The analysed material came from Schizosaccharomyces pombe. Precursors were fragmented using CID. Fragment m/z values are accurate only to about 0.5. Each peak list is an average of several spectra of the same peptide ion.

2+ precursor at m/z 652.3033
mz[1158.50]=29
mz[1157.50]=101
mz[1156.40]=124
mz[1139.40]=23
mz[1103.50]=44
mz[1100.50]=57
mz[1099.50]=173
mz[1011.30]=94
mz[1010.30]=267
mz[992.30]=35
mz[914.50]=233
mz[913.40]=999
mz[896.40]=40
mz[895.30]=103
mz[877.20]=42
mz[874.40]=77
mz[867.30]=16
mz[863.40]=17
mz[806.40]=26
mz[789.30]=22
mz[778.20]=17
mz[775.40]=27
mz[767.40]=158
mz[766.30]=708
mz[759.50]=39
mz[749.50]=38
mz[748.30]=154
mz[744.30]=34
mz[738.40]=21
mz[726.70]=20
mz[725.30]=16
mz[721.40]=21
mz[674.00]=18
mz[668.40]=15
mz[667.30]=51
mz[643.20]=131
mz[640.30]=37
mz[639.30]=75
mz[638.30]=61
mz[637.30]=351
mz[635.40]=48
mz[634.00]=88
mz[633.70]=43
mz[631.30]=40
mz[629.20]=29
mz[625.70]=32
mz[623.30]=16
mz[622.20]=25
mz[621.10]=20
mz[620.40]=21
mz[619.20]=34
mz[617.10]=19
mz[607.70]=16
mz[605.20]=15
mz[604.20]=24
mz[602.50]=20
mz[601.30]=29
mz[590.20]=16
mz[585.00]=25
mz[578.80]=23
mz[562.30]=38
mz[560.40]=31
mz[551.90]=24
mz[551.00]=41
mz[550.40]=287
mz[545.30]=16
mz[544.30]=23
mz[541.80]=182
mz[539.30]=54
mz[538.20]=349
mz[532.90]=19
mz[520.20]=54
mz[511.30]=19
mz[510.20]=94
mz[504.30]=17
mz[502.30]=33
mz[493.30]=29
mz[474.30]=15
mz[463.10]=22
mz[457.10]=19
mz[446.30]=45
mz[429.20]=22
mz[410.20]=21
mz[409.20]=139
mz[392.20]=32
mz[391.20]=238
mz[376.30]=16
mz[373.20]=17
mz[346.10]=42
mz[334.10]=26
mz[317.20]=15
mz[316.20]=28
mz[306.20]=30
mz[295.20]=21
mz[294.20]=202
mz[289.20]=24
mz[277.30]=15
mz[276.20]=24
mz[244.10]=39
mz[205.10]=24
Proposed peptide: FGWFEVEDFK
P(correct): 0.99
Chemical formula: C65H82N12O17
Share of listed intensity explained: 71%
Bonds covered: 8 of 9
Protein: Dihydrofolate reductase (dfr1, P36591)
Stretches of unproven order: V6-E7
Fragment matches:
- b2+, 205.10
- y2-H2O+, 276.20
- y2+, 294.20
- b3+ or y3-H2O+, 391.20
- y3+, 409.20
- y3+ 13C, 410.20
- a4+, 510.20
- y4+ or b4+, 538.20
- y8++, 550.40
- y5-H2O+, 619.20
- y5+, 637.30
- y5+ 13C, 638.30
- a5+, 639.30
- precursor-H2O++, 643.20
- b5+, 667.30
- b5+ 13C, 668.40
- b6-H2O+ or y6-H2O+, 748.30
- y6+, 766.30
- y6+ 13C, 767.40
- b7+, 895.30
- y7+, 913.40
- y7+ 13C, 914.50
- b8-H2O+, 992.30
- b8+, 1010.30
- b8+ 13C, 1011.30
- y8+, 1099.50
- y8+ 13C, 1100.50
- y9+, 1156.40
- b9+, 1157.50
- b9+ 13C, 1158.50